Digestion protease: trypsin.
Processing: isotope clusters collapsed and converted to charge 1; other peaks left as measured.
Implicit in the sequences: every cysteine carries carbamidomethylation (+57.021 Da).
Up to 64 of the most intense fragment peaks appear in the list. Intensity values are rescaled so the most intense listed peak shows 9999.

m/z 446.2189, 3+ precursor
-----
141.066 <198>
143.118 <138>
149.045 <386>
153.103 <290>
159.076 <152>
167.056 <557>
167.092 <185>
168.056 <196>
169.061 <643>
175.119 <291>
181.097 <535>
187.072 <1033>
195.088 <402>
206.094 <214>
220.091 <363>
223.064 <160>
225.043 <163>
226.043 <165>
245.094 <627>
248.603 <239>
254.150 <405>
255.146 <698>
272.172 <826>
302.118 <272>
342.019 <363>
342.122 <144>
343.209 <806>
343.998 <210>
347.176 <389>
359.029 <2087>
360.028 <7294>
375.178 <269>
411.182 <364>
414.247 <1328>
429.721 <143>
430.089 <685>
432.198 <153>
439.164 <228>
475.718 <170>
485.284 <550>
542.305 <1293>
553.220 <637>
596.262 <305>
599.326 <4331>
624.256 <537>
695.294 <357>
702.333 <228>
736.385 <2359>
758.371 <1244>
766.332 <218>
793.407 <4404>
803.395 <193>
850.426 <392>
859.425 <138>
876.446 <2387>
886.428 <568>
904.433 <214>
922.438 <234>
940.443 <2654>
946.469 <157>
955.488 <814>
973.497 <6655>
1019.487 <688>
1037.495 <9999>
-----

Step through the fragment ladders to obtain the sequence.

Given a precursor m/z of 446.2189 and a charge of 3+, the neutral mass equals 1335.635 Da.

y series, read from the C-terminus, starting from water plus a proton (19.018):
y1 175.119: +156.101 = R
y2 272.172: +97.053 = P
y3 343.209: +71.037 = A
y4 414.247: +71.038 = A
y5 485.284: +71.037 = A
y6 542.305: +57.021 = G
y7 599.326: +57.021 = G
y8 736.385: +137.059 = H
y9 793.407: +57.022 = G
y10 940.443: +147.036 = M(+15.99)
y11 1037.495: +97.052 = P
Mass difference, last y ion to MH+: 299.15 = tentatively L/I + W, order unknown

The steps fix [gap 299.15]PM[+15.9949]GHGGAAAPR, where a mass stands for residues that they leave open.

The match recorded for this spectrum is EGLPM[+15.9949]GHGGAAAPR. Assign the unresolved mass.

299.15 Da is EGL, whose residues add up to 299.148.
The peptide's calculated mass is 1335.635 Da.

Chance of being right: 0.99
Labelled peaks:
175.119: y1
272.172: y2
343.209: y3
414.247: y4
485.284: y5
542.305: y6
599.326: y7
736.385: y8
793.407: y9
940.443: y10
1037.495: y11
187.072: b2
255.146: y2-NH3
876.446: y10-CH4SO
973.497: y11-CH4SO
169.061: b2-H2O
159.076: a2
167.092: internal GH-CO
195.088: internal GH
245.094: internal PM[+15.9949]
302.118: internal PM[+15.9949]G
342.122: internal M[+15.9949]GH
553.220: internal PM[+15.9949]GHGG